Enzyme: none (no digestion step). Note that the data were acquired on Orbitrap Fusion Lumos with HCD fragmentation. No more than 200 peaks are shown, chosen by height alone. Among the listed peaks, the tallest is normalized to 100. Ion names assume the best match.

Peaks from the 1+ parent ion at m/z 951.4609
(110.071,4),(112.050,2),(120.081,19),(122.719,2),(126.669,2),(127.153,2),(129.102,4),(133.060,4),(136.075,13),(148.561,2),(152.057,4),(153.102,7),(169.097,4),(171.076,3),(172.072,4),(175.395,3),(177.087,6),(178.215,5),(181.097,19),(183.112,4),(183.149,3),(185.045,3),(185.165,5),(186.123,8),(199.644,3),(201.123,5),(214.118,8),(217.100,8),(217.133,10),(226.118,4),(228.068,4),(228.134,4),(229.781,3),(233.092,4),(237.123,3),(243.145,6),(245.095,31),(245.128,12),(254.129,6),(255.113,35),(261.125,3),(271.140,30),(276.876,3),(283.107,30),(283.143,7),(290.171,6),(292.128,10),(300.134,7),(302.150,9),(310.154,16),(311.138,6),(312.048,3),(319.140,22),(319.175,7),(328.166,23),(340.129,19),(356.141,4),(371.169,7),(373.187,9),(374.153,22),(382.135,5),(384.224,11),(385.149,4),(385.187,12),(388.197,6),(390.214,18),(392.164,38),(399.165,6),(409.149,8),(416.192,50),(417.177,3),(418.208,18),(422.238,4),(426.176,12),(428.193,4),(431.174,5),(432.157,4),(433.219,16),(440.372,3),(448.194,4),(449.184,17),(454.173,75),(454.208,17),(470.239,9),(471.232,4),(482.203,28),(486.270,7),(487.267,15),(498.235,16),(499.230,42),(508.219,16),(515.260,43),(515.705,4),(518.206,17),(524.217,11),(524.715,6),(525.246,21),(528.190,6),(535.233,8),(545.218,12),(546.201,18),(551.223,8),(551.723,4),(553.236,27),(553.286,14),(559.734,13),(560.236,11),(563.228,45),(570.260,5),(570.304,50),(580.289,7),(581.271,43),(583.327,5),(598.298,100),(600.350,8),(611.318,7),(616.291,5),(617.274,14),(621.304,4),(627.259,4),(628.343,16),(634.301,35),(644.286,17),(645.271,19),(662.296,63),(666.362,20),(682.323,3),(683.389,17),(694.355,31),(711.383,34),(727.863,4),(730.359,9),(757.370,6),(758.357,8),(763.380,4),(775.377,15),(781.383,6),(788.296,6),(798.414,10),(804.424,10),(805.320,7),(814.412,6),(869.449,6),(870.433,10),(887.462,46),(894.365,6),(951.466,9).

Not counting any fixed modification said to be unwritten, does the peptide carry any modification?
Yes, the following: oxidation on M1.

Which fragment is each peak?
177.087: y2
290.171: y3
804.424: y8
245.095: b2
392.164: b3
449.184: b4
563.228: b5
662.296: b6
775.377: b7
181.097: b2-CH4SO
328.166: b3-CH4SO
385.187: b4-CH4SO
431.174: b4-H2O
499.230: b5-CH4SO
545.218: b5-H2O
546.201: b5-NH3
598.298: b6-CH4SO
644.286: b6-H2O
645.271: b6-NH3
711.383: b7-CH4SO
757.370: b7-H2O
758.357: b7-NH3
798.414: b8-CH4SO
217.100: a2
535.233: a5
634.301: a6
887.462: parent-CH4SO
951.466: parent
120.081: immonium F

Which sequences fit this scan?
1) M(+15.99)PFGNVISA - secure

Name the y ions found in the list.
y2, y3 and y8.

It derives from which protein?
CUGBP Elav-like family member 2 (CELF2, O95319), residues 444 to 452.

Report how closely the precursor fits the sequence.
The expected m/z is 951.4604, making the error +0.5 ppm.